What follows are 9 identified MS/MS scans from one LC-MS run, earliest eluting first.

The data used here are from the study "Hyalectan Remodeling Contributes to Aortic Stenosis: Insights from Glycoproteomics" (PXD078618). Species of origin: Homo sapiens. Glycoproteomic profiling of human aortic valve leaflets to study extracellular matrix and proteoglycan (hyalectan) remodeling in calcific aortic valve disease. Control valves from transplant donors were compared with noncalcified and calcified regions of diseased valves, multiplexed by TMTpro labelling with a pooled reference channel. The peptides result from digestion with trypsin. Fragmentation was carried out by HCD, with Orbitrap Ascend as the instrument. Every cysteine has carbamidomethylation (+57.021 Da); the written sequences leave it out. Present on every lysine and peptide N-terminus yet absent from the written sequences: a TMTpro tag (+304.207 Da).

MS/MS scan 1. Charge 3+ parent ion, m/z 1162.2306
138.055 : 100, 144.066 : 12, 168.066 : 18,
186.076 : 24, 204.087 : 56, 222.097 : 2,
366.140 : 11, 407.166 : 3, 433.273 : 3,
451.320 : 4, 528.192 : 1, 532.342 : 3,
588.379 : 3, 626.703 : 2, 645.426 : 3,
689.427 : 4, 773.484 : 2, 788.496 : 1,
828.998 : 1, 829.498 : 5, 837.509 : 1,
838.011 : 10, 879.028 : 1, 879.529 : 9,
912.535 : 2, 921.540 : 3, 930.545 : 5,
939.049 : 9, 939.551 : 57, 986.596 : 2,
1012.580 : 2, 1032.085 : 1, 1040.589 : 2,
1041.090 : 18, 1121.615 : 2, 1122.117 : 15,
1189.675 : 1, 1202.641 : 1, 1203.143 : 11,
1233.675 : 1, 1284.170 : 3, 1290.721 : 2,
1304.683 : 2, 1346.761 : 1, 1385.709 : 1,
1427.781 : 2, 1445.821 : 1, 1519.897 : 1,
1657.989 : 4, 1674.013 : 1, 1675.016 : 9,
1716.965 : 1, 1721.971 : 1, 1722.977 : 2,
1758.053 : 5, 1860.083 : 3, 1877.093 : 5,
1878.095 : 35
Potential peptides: {"QVIQN[Glycan:HexNAc5Hex4Fuc1]VTHK": "90%"}
Formula: C132[13C]14H244N22[15N]4O69 | Backbone bonds with an ion: 8 of 8 | From protein: Target of Nesh-SH3 (ABI3BP, Q7Z7G0) | Organism: Homo sapiens
Assignments:
138.055 : 100 [oxonium HexNAc fragment], 144.066 : 12 [oxonium HexNAc fragment], 168.066 : 18 [oxonium HexNAc-2H2O],
186.076 : 24 [oxonium HexNAc-H2O], 204.087 : 56 [oxonium HexNAc], 222.097 : 2 [?],
366.140 : 11 [oxonium HexHexNAc], 407.166 : 3 [?], 433.273 : 3 [b1],
451.320 : 4 [y1], 528.192 : 1 [oxonium Hex2HexNAc], 532.342 : 3 [b2],
588.379 : 3 [y2], 626.703 : 2 [Y1^3], 645.426 : 3 [b3],
689.427 : 4 [y3], 773.484 : 2 [b4], 788.496 : 1 [y4],
828.998 : 1 [?], 829.498 : 5 [?], 837.509 : 1 [?],
838.011 : 10 [Y0^2], 879.028 : 1 [?], 879.529 : 9 [?],
912.535 : 2 [?], 921.540 : 3 [?], 930.545 : 5 [?],
939.049 : 9 [?], 939.551 : 57 [Y1^2], 986.596 : 2 [b6],
1012.580 : 2 [y6-H2O], 1032.085 : 1 [?], 1040.589 : 2 [?],
1041.090 : 18 [Y2^2], 1121.615 : 2 [?], 1122.117 : 15 [Y3^2],
1189.675 : 1 [?], 1202.641 : 1 [?], 1203.143 : 11 [Y4^2],
1233.675 : 1 [?], 1284.170 : 3 [Y5^2], 1290.721 : 2 [?],
1304.683 : 2 [?], 1346.761 : 1 [?], 1385.709 : 1 [?],
1427.781 : 2 [?], 1445.821 : 1 [?], 1519.897 : 1 [?],
1657.989 : 4 [?], 1674.013 : 1 [?], 1675.016 : 9 [Y0],
1716.965 : 1 [?], 1721.971 : 1 [?], 1722.977 : 2 [?],
1758.053 : 5 [?], 1860.083 : 3 [?], 1877.093 : 5 [?],
1878.095 : 35 [Y1]

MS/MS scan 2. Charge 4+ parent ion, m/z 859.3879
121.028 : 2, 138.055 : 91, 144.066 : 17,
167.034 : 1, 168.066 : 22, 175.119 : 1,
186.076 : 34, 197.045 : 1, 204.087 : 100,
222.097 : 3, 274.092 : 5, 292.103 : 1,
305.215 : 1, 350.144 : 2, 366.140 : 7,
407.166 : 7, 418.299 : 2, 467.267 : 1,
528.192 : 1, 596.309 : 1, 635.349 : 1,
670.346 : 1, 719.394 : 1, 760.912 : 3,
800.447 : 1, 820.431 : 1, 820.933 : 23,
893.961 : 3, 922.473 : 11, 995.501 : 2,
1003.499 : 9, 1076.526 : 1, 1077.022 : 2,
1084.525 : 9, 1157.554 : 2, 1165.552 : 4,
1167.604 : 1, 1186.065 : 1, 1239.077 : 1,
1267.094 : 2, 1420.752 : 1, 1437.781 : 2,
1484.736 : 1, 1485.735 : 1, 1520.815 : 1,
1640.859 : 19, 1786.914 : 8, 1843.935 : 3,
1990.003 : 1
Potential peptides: {"GLCVNASAVSR plus an N-glycan near 1997 Da; its composition is open": "90%"}
Assignments:
121.028 : 2 [?], 138.055 : 91 [oxonium HexNAc fragment], 144.066 : 17 [oxonium HexNAc fragment],
167.034 : 1 [?], 168.066 : 22 [oxonium HexNAc-2H2O], 175.119 : 1 [y1],
186.076 : 34 [oxonium HexNAc-H2O], 197.045 : 1 [?], 204.087 : 100 [oxonium HexNAc],
222.097 : 3 [?], 274.092 : 5 [?], 292.103 : 1 [?],
305.215 : 1 [intact tag], 350.144 : 2 [?], 366.140 : 7 [oxonium HexHexNAc],
407.166 : 7 [?], 418.299 : 2 [?], 467.267 : 1 [?],
528.192 : 1 [oxonium Hex2HexNAc], 596.309 : 1 [Y1+Fuc^3], 635.349 : 1 [b3],
670.346 : 1 [?], 719.394 : 1 [Y0^2], 760.912 : 3 [?],
800.447 : 1 [?], 820.431 : 1 [?], 820.933 : 23 [Y1^2],
893.961 : 3 [Y1+Fuc^2], 922.473 : 11 [Y2^2], 995.501 : 2 [Y2+Fuc^2],
1003.499 : 9 [Y3^2], 1076.526 : 1 [?], 1077.022 : 2 [?],
1084.525 : 9 [Y4^2], 1157.554 : 2 [?], 1165.552 : 4 [Y5^2],
1167.604 : 1 [?], 1186.065 : 1 [?], 1239.077 : 1 [?],
1267.094 : 2 [?], 1420.752 : 1 [?], 1437.781 : 2 [Y0],
1484.736 : 1 [?], 1485.735 : 1 [?], 1520.815 : 1 [?],
1640.859 : 19 [Y1], 1786.914 : 8 [Y1+Fuc], 1843.935 : 3 [Y2],
1990.003 : 1 [Y2+Fuc]

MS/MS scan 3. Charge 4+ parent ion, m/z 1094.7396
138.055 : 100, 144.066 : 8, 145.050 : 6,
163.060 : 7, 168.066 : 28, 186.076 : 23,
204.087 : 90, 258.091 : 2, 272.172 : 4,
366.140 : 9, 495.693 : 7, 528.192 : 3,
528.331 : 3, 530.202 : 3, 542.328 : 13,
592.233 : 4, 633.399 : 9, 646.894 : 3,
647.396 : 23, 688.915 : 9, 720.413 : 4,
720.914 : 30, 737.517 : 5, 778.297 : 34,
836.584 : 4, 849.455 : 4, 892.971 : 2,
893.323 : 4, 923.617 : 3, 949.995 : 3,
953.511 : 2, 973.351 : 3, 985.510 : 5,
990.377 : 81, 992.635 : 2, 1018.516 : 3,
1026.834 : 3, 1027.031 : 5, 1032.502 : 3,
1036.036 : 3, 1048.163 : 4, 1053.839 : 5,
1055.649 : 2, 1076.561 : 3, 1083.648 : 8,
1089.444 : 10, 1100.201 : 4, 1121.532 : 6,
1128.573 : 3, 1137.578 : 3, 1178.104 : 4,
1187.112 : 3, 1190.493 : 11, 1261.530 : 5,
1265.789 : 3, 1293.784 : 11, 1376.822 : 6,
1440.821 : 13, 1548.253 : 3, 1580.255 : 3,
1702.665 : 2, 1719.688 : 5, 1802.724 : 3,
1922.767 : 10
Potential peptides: {"KVSCPIM[Oxidation]PCSN[Glycan:HexNAc2Hex5]ATVPDGECCPR": "90%"}
Formula: C163[13C]14H293N35[15N]4O77S5 | Backbone bonds with an ion: 16 of 21 | From protein: Thrombospondin-1 (THBS1, P07996) | Organism: Homo sapiens
Assignments:
138.055 : 100 [oxonium HexNAc fragment], 144.066 : 8 [oxonium HexNAc fragment], 145.050 : 6 [?],
163.060 : 7 [?], 168.066 : 28 [oxonium HexNAc-2H2O], 186.076 : 23 [oxonium HexNAc-H2O],
204.087 : 90 [oxonium HexNAc], 258.091 : 2 [int CP], 272.172 : 4 [y2],
366.140 : 9 [oxonium HexHexNAc], 495.693 : 7 [y8^2], 528.192 : 3 [oxonium Hex2HexNAc],
528.331 : 3 [?], 530.202 : 3 [int PCSNA], 542.328 : 13 [b4^2],
592.233 : 4 [y4], 633.399 : 9 [?], 646.894 : 3 [?],
647.396 : 23 [b6^2], 688.915 : 9 [?], 720.413 : 4 [?],
720.914 : 30 [b7^2], 737.517 : 5 [b1], 778.297 : 34 [y6],
836.584 : 4 [b2], 849.455 : 4 [b9^2], 892.971 : 2 [b10^2],
893.323 : 4 [y7], 923.617 : 3 [b3], 949.995 : 3 [b11^2],
953.511 : 2 [?], 973.351 : 3 [y8-NH3], 985.510 : 5 [b12^2],
990.377 : 81 [y8], 992.635 : 2 [?], 1018.516 : 3 [?],
1026.834 : 3 [?], 1027.031 : 5 [b13-H2O^2], 1032.502 : 3 [?],
1036.036 : 3 [b13^2], 1048.163 : 4 [?], 1053.839 : 5 [Y0^3],
1055.649 : 2 [a4], 1076.561 : 3 [b14-H2O^2], 1083.648 : 8 [b4],
1089.444 : 10 [y9], 1100.201 : 4 [?], 1121.532 : 6 [Y1^3],
1128.573 : 3 [?], 1137.578 : 3 [?], 1178.104 : 4 [?],
1187.112 : 3 [?], 1190.493 : 11 [y10], 1261.530 : 5 [y11],
1265.789 : 3 [a6], 1293.784 : 11 [b6], 1376.822 : 6 [b7-CH4SO],
1440.821 : 13 [b7], 1548.253 : 3 [?], 1580.255 : 3 [Y0^2],
1702.665 : 2 [y15-NH3], 1719.688 : 5 [y15], 1802.724 : 3 [y16-CH4SO],
1922.767 : 10 [?]

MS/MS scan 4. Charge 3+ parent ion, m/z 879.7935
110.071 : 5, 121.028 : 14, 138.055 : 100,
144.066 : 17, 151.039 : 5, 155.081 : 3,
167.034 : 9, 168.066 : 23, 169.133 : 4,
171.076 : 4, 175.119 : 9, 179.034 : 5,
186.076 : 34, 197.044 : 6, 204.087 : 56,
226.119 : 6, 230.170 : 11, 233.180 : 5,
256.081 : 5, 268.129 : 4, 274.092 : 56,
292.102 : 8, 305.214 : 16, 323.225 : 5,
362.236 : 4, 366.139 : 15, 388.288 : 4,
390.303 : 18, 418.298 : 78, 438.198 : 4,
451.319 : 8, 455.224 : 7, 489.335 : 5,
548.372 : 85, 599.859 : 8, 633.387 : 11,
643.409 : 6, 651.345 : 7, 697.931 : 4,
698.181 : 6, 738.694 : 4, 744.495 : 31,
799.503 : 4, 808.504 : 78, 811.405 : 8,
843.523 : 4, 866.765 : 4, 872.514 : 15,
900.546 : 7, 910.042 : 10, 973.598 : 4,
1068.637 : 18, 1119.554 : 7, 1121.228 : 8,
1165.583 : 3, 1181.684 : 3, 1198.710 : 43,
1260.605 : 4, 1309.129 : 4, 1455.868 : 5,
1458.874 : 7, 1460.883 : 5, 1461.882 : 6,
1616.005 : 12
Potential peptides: {"IPQT[Glycan:O-HexNAc2Hex2NeuAc1]QPVPK": "90%"}
Formula: C101[13C]14H191N17[15N]4O47 | Backbone bonds with an ion: 5 of 8 | From protein: Target of Nesh-SH3 (ABI3BP, Q7Z7G0) | Organism: Homo sapiens
Assignments:
110.071 : 5 [?], 121.028 : 14 [?], 138.055 : 100 [oxonium HexNAc fragment],
144.066 : 17 [oxonium HexNAc fragment], 151.039 : 5 [?], 155.081 : 3 [?],
167.034 : 9 [?], 168.066 : 23 [oxonium HexNAc-2H2O], 169.133 : 4 [?],
171.076 : 4 [?], 175.119 : 9 [?], 179.034 : 5 [?],
186.076 : 34 [oxonium HexNAc-H2O], 197.044 : 6 [?], 204.087 : 56 [oxonium HexNAc],
226.119 : 6 [int PQ], 230.170 : 11 [?], 233.180 : 5 [?],
256.081 : 5 [?], 268.129 : 4 [?], 274.092 : 56 [oxonium NeuAc-H2O],
292.102 : 8 [oxonium NeuAc], 305.214 : 16 [intact tag], 323.225 : 5 [?],
362.236 : 4 [?], 366.139 : 15 [oxonium HexHexNAc], 388.288 : 4 [?],
390.303 : 18 [a1], 418.298 : 78 [b1], 438.198 : 4 [?],
451.319 : 8 [y1], 455.224 : 7 [int PQTQ], 489.335 : 5 [?],
548.372 : 85 [y2], 599.859 : 8 [y8^2], 633.387 : 11 [?],
643.409 : 6 [b3], 651.345 : 7 [int PQTQPV], 697.931 : 4 [?],
698.181 : 6 [?], 738.694 : 4 [?], 744.495 : 31 [y4],
799.503 : 4 [?], 808.504 : 78 [Y0^2], 811.405 : 8 [?],
843.523 : 4 [?], 866.765 : 4 [?], 872.514 : 15 [b5],
900.546 : 7 [?], 910.042 : 10 [Y1^2], 973.598 : 4 [y6],
1068.637 : 18 [b7], 1119.554 : 7 [?], 1121.228 : 8 [?],
1165.583 : 3 [?], 1181.684 : 3 [y8-NH3], 1198.710 : 43 [y8],
1260.605 : 4 [?], 1309.129 : 4 [?], 1455.868 : 5 [?],
1458.874 : 7 [?], 1460.883 : 5 [?], 1461.882 : 6 [?],
1616.005 : 12 [Y0]

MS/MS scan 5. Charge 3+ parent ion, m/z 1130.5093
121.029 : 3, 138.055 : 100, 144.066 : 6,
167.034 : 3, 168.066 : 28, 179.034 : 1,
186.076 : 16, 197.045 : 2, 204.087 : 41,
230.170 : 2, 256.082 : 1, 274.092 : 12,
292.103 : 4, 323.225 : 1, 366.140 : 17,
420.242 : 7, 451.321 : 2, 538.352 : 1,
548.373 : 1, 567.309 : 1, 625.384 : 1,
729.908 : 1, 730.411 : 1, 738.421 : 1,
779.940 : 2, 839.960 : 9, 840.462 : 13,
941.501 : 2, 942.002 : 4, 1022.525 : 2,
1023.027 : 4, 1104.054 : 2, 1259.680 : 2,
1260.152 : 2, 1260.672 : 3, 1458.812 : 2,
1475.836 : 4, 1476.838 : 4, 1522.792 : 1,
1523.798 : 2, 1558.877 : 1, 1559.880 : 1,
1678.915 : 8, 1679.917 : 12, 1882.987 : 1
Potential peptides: {"DFVN[Glycan:HexNAc4Hex5NeuAc1]ASSK": "90%"}
Formula: C126[13C]14H227N17[15N]4O73 | Backbone bonds with an ion: 5 of 7 | From protein: Heparin cofactor 2 (SERPIND1, P05546) | Organism: Homo sapiens
Assignments:
121.029 : 3 [?], 138.055 : 100 [oxonium HexNAc fragment], 144.066 : 6 [oxonium HexNAc fragment],
167.034 : 3 [?], 168.066 : 28 [oxonium HexNAc-2H2O], 179.034 : 1 [?],
186.076 : 16 [oxonium HexNAc-H2O], 197.045 : 2 [?], 204.087 : 41 [oxonium HexNAc],
230.170 : 2 [?], 256.082 : 1 [?], 274.092 : 12 [oxonium NeuAc-H2O],
292.103 : 4 [oxonium NeuAc], 323.225 : 1 [?], 366.140 : 17 [oxonium HexHexNAc],
420.242 : 7 [b1], 451.321 : 2 [y1], 538.352 : 1 [y2],
548.373 : 1 [?], 567.309 : 1 [b2], 625.384 : 1 [y3],
729.908 : 1 [?], 730.411 : 1 [?], 738.421 : 1 [Y0^2],
779.940 : 2 [?], 839.960 : 9 [Y1^2], 840.462 : 13 [Y1^2 M+1],
941.501 : 2 [Y2^2], 942.002 : 4 [Y2^2 M+1], 1022.525 : 2 [Y3^2],
1023.027 : 4 [Y3^2 M+1], 1104.054 : 2 [?], 1259.680 : 2 [?],
1260.152 : 2 [?], 1260.672 : 3 [?], 1458.812 : 2 [?],
1475.836 : 4 [Y0], 1476.838 : 4 [Y0 M+1], 1522.792 : 1 [?],
1523.798 : 2 [?], 1558.877 : 1 [?], 1559.880 : 1 [?],
1678.915 : 8 [Y1], 1679.917 : 12 [Y1 M+1], 1882.987 : 1 [?]

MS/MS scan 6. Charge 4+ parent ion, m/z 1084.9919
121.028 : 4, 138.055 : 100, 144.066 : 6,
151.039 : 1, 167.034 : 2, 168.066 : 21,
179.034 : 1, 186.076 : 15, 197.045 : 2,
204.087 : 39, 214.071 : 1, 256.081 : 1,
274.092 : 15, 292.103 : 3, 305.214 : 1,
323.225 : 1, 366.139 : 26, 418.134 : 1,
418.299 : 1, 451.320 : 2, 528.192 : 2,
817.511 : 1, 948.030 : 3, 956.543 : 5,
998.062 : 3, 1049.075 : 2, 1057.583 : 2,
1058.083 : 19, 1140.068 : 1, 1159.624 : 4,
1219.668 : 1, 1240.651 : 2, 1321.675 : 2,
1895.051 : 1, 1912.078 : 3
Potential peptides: {"LTQGICLEQNK plus an N-glycan near 2425 Da; its composition is open": "90%"}
Assignments:
121.028 : 4 [?], 138.055 : 100 [oxonium HexNAc fragment], 144.066 : 6 [oxonium HexNAc fragment],
151.039 : 1 [?], 167.034 : 2 [?], 168.066 : 21 [oxonium HexNAc-2H2O],
179.034 : 1 [?], 186.076 : 15 [oxonium HexNAc-H2O], 197.045 : 2 [?],
204.087 : 39 [oxonium HexNAc], 214.071 : 1 [?], 256.081 : 1 [?],
274.092 : 15 [oxonium NeuAc-H2O], 292.103 : 3 [oxonium NeuAc], 305.214 : 1 [intact tag],
323.225 : 1 [?], 366.139 : 26 [oxonium HexHexNAc], 418.134 : 1 [?],
418.299 : 1 [b1], 451.320 : 2 [y1], 528.192 : 2 [oxonium Hex2HexNAc],
817.511 : 1 [b5], 948.030 : 3 [?], 956.543 : 5 [Y0^2],
998.062 : 3 [?], 1049.075 : 2 [?], 1057.583 : 2 [?],
1058.083 : 19 [Y1^2], 1140.068 : 1 [?], 1159.624 : 4 [Y2^2],
1219.668 : 1 [b8], 1240.651 : 2 [Y3^2], 1321.675 : 2 [Y4^2],
1895.051 : 1 [?], 1912.078 : 3 [Y0]

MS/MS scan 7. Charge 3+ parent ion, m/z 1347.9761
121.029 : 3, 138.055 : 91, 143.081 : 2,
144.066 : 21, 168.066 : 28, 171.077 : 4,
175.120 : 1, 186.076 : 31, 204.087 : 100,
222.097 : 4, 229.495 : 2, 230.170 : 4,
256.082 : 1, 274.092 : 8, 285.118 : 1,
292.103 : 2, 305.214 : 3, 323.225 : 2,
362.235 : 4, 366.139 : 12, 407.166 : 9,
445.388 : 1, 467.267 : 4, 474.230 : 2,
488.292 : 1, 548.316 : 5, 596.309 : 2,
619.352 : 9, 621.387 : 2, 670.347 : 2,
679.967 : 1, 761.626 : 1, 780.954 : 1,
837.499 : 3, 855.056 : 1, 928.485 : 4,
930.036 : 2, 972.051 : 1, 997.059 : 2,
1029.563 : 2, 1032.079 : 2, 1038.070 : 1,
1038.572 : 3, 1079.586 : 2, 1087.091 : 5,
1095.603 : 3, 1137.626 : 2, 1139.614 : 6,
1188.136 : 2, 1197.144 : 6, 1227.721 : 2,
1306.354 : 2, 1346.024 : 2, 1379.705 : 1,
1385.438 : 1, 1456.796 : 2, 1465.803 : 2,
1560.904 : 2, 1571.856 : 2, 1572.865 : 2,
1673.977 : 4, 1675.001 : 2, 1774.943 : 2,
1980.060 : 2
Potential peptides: {"GWAPPDKSIINATDP plus an N-glycan near 1851 Da; its composition is open, taking the precursor as the M+1 isotope peak": "90%"}
Assignments:
121.029 : 3 [?], 138.055 : 91 [oxonium HexNAc fragment], 143.081 : 2 [?],
144.066 : 21 [oxonium HexNAc fragment], 168.066 : 28 [oxonium HexNAc-2H2O], 171.077 : 4 [?],
175.120 : 1 [?], 186.076 : 31 [oxonium HexNAc-H2O], 204.087 : 100 [oxonium HexNAc],
222.097 : 4 [?], 229.495 : 2 [?], 230.170 : 4 [?],
256.082 : 1 [?], 274.092 : 8 [?], 285.118 : 1 [?],
292.103 : 2 [?], 305.214 : 3 [intact tag], 323.225 : 2 [?],
362.235 : 4 [b1], 366.139 : 12 [oxonium HexHexNAc], 407.166 : 9 [?],
445.388 : 1 [?], 467.267 : 4 [?], 474.230 : 2 [?],
488.292 : 1 [?], 548.316 : 5 [b2], 596.309 : 2 [?],
619.352 : 9 [b3], 621.387 : 2 [?], 670.347 : 2 [?],
679.967 : 1 [?], 761.626 : 1 [?], 780.954 : 1 [b9^2],
837.499 : 3 [b10^2], 855.056 : 1 [?], 928.485 : 4 [b6],
930.036 : 2 [b12^2], 972.051 : 1 [b13-NH3^2], 997.059 : 2 [?],
1029.563 : 2 [b14-NH3^2], 1032.079 : 2 [?], 1038.070 : 1 [b14^2],
1038.572 : 3 [b14^2 M+1], 1079.586 : 2 [?], 1087.091 : 5 [?],
1095.603 : 3 [Y0^2], 1137.626 : 2 [?], 1139.614 : 6 [?],
1188.136 : 2 [?], 1197.144 : 6 [Y1^2], 1227.721 : 2 [?],
1306.354 : 2 [?], 1346.024 : 2 [?], 1379.705 : 1 [Y3^2],
1385.438 : 1 [?], 1456.796 : 2 [y11-H2O], 1465.803 : 2 [?],
1560.904 : 2 [b9], 1571.856 : 2 [y12], 1572.865 : 2 [y12 M+1],
1673.977 : 4 [b10], 1675.001 : 2 [?], 1774.943 : 2 [?],
1980.060 : 2 [?]

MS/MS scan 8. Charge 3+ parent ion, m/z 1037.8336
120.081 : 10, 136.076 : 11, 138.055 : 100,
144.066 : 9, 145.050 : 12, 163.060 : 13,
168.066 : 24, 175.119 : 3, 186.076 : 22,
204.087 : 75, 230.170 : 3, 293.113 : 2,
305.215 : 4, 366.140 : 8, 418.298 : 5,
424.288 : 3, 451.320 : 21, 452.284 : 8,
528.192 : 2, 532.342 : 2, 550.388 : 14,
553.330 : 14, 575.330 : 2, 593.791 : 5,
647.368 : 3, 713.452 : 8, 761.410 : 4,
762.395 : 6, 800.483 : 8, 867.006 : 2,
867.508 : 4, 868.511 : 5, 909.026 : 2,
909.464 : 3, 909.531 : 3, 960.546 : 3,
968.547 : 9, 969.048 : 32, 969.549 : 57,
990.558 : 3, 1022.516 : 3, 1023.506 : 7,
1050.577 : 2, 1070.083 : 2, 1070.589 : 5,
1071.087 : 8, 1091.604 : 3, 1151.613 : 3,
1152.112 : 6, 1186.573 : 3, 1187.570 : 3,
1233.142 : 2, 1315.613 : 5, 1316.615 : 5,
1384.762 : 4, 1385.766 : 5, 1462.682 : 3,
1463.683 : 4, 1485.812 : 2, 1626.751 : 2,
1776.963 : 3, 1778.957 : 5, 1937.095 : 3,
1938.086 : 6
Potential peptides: {"FTPPVVN[Glycan:HexNAc2Hex6]VTWLR": "90%"}
Formula: C129[13C]7H216N20[15N]2O59 | Backbone bonds with an ion: 4 of 11 | From protein: HLA class II histocompatibility antigen, DR alpha chain (HLA-DRA, P01903) | Organism: Homo sapiens
Assignments:
120.081 : 10 [imm(F)], 136.076 : 11 [?], 138.055 : 100 [oxonium HexNAc fragment],
144.066 : 9 [oxonium HexNAc fragment], 145.050 : 12 [?], 163.060 : 13 [?],
168.066 : 24 [oxonium HexNAc-2H2O], 175.119 : 3 [y1], 186.076 : 22 [oxonium HexNAc-H2O],
204.087 : 75 [oxonium HexNAc], 230.170 : 3 [?], 293.113 : 2 [?],
305.215 : 4 [intact tag], 366.140 : 8 [oxonium HexHexNAc], 418.298 : 5 [?],
424.288 : 3 [a1], 451.320 : 21 [?], 452.284 : 8 [b1],
528.192 : 2 [oxonium Hex2HexNAc], 532.342 : 2 [?], 550.388 : 14 [?],
553.330 : 14 [b2], 575.330 : 2 [y4], 593.791 : 5 [?],
647.368 : 3 [?], 713.452 : 8 [?], 761.410 : 4 [?],
762.395 : 6 [?], 800.483 : 8 [?], 867.006 : 2 [Y0^2],
867.508 : 4 [Y0^2 M+1], 868.511 : 5 [?], 909.026 : 2 [?],
909.464 : 3 [?], 909.531 : 3 [?], 960.546 : 3 [?],
968.547 : 9 [Y1^2], 969.048 : 32 [?], 969.549 : 57 [y8-NH3],
990.558 : 3 [?], 1022.516 : 3 [?], 1023.506 : 7 [?],
1050.577 : 2 [?], 1070.083 : 2 [Y2^2], 1070.589 : 5 [Y2^2 M+1],
1071.087 : 8 [Y2^2 M+2], 1091.604 : 3 [?], 1151.613 : 3 [?],
1152.112 : 6 [?], 1186.573 : 3 [?], 1187.570 : 3 [?],
1233.142 : 2 [?], 1315.613 : 5 [?], 1316.615 : 5 [?],
1384.762 : 4 [?], 1385.766 : 5 [?], 1462.682 : 3 [?],
1463.683 : 4 [?], 1485.812 : 2 [?], 1626.751 : 2 [?],
1776.963 : 3 [?], 1778.957 : 5 [?], 1937.095 : 3 [?],
1938.086 : 6 [?]

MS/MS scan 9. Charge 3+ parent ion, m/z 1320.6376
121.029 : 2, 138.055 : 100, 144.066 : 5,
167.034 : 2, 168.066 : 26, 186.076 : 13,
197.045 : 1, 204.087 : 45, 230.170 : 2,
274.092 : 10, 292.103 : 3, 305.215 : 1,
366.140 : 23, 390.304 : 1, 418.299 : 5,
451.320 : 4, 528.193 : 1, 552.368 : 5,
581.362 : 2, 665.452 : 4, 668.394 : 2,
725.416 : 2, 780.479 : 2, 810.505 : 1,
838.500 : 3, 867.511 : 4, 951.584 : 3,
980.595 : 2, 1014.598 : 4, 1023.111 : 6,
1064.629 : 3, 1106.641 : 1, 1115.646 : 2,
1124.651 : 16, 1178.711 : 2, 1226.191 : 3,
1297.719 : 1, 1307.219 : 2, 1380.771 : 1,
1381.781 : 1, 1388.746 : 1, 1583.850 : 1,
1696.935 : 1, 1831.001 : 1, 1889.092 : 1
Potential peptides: {"IYSGILN[Glycan:HexNAc4Hex5NeuAc1]LSDITK at M+1": "90%"}
Formula: C154[13C]14H278N22[15N]4O80 | Backbone bonds with an ion: 12 of 12 | From protein: Plasma kallikrein (KLKB1, P03952) | Organism: Homo sapiens
Assignments:
121.029 : 2 [?], 138.055 : 100 [oxonium HexNAc fragment], 144.066 : 5 [oxonium HexNAc fragment],
167.034 : 2 [?], 168.066 : 26 [oxonium HexNAc-2H2O], 186.076 : 13 [oxonium HexNAc-H2O],
197.045 : 1 [?], 204.087 : 45 [oxonium HexNAc], 230.170 : 2 [?],
274.092 : 10 [oxonium NeuAc-H2O], 292.103 : 3 [oxonium NeuAc], 305.215 : 1 [intact tag],
366.140 : 23 [oxonium HexHexNAc], 390.304 : 1 [a1], 418.299 : 5 [b1],
451.320 : 4 [y1], 528.193 : 1 [oxonium Hex2HexNAc], 552.368 : 5 [y2],
581.362 : 2 [b2], 665.452 : 4 [y3], 668.394 : 2 [b3],
725.416 : 2 [b4], 780.479 : 2 [y4], 810.505 : 1 [a5],
838.500 : 3 [b5], 867.511 : 4 [y5], 951.584 : 3 [b6],
980.595 : 2 [y6], 1014.598 : 4 [?], 1023.111 : 6 [Y0^2],
1064.629 : 3 [?], 1106.641 : 1 [?], 1115.646 : 2 [?],
1124.651 : 16 [Y1^2], 1178.711 : 2 [b8], 1226.191 : 3 [Y2^2],
1297.719 : 1 [?], 1307.219 : 2 [Y3^2], 1380.771 : 1 [b10],
1381.781 : 1 [b10 M+1], 1388.746 : 1 [?], 1583.850 : 1 [?],
1696.935 : 1 [?], 1831.001 : 1 [?], 1889.092 : 1 [?]